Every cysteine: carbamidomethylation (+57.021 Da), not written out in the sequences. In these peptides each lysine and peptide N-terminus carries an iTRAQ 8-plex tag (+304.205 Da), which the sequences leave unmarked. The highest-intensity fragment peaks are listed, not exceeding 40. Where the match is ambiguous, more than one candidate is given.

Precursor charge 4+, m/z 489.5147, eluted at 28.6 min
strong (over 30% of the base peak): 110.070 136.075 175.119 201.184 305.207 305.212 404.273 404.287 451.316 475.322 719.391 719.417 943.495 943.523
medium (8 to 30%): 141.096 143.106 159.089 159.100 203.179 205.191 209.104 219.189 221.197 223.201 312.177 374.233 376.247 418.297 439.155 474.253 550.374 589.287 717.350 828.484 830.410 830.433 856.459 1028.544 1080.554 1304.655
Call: LWDHATM(+15.99)TEVK
Reliability: 99%
Lower-ranked matches: none close
PTMs: oxidation on M7 | Formula: C73[13C]14H139N21[15N]2O25S | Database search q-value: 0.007 | Protein: Serine-threonine kinase receptor-associated protein (STRAP, A0ABI7Z2K7) | Organism: Felis catus
Labelled peaks: 451.316 = y1, 110.070 = imm H, 305.212 = cleaved tag, 418.297 = b1, 856.459 = b4, 1028.544 = b6

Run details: Biological source: Felis catus. Sample details: time: 7 days post-infection. Protease for the digest: trypsin. Spectrometer: TripleTOF 5600.